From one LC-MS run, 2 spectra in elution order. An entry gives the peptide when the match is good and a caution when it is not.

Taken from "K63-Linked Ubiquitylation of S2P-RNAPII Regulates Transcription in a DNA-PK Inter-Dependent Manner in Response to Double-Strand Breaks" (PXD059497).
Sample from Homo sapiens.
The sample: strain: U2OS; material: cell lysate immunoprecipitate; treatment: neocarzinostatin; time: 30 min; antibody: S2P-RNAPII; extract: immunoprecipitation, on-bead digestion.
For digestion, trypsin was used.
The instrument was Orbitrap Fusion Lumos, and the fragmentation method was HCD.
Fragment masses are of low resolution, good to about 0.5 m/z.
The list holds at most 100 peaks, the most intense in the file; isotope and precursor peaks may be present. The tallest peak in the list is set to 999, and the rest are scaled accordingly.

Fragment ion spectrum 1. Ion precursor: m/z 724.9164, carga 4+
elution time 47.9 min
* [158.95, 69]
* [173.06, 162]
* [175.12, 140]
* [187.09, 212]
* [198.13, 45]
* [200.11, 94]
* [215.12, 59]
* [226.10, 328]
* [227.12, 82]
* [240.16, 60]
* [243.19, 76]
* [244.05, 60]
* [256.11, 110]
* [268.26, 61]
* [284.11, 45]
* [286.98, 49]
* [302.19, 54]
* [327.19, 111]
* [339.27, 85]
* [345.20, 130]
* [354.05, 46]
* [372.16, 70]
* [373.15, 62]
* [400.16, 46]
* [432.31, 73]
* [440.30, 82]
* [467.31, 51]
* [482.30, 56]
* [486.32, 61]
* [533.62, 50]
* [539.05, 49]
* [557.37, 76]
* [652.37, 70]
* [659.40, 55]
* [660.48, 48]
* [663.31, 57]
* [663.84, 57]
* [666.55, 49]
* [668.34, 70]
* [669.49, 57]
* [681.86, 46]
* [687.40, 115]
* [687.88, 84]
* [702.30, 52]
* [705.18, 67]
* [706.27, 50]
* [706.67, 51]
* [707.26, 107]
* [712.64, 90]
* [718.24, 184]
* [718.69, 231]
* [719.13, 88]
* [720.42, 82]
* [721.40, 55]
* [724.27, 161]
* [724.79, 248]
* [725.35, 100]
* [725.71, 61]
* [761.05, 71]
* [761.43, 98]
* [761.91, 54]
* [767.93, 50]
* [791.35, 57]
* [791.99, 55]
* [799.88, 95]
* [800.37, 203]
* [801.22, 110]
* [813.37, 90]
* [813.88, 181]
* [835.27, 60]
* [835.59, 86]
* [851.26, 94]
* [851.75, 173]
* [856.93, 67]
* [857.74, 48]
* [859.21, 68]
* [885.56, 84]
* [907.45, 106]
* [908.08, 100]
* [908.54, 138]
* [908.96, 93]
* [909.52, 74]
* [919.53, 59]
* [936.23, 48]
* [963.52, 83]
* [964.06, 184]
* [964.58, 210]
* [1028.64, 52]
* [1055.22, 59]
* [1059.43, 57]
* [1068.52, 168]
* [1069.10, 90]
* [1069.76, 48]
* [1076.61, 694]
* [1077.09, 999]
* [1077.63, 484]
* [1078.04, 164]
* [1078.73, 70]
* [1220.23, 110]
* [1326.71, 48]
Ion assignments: b2 at 173.06; y1 at 175.12; b3-H2O at 226.10; b4-H2O at 327.19; b4 at 345.20; b5-H2O at 440.30; y5 at 557.37; y12++ at 687.40; y19+++ at 718.24; precursor-H2O++++ at 720.42; y14++ at 800.37; y23+++ at 851.26; y15++ at 856.93; y16++ at 907.45; y17++ at 964.06; y19++ at 1077.09; y24++ at 1326.71
Putative peptide: ATATISAKPQITNPKAEITRFVPTALR isolated at M+1 [98%]
Intensity explained: 28% | Source protein: WW domain-binding protein 11 (WBP11, Q9Y2W2) | Stretches of unproven order: A1-T2, I5-K8, P9-Q10, P14-K15, A16-V22, P23-L26

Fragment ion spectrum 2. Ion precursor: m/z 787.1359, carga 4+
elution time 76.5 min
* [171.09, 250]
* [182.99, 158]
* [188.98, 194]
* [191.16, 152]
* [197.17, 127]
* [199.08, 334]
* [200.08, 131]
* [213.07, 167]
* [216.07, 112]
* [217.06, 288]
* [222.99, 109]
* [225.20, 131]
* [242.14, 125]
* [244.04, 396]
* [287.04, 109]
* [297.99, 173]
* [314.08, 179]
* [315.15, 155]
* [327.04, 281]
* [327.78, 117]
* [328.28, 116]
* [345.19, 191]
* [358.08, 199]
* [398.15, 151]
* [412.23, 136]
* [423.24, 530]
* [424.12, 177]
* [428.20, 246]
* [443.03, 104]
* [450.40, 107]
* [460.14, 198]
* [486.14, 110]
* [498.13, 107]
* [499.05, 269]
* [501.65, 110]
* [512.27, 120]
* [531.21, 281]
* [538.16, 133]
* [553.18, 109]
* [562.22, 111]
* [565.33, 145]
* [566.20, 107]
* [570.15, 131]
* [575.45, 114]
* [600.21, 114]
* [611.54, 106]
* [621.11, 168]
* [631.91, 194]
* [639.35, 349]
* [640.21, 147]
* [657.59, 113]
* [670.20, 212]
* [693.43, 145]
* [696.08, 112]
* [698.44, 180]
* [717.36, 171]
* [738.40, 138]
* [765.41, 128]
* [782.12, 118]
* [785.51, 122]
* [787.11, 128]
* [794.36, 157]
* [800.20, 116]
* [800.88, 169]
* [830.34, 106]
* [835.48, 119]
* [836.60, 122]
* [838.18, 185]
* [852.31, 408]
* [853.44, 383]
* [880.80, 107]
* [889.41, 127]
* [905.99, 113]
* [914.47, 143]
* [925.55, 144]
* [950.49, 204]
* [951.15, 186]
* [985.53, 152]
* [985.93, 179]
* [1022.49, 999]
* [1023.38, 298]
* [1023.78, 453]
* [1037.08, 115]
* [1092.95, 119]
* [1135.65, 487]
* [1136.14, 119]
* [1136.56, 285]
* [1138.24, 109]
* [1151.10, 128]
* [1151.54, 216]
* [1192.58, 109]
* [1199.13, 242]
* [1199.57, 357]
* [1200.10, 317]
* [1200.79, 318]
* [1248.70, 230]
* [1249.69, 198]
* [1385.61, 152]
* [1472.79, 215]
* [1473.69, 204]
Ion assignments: b2-H2O at 199.08; b2 at 217.06; b3-H2O at 314.08; y3 at 423.24; y3 isotope at 424.12; b4 at 460.14; b5 at 531.21; y4 or b10++ at 538.16; b6-H2O at 600.21; y5 at 639.35; y5 isotope at 640.21; y12++ at 693.43; y6 at 738.40; y7 at 852.31; b17++ at 880.80; y16++ at 914.47; y17++ at 950.49; y18++ at 985.53; y9 at 1022.49; y9 isotope at 1023.38; y10 at 1135.65; y21++ at 1151.10; y22++ at 1199.57; y11 at 1248.70; y11 isotope at 1249.69; y13 at 1472.79; y13 isotope at 1473.69
Putative peptide: N(+0.98)TDQASMPDNTAAQKVSHLLGINVTDFTR [75%] / NTDQ(+0.98)ASMPDNTAAQKVSHLLGINVTDFTR [10%]
The doubt is over which residue is modified.
Source protein: Myosin-9 (MYH9, P35579)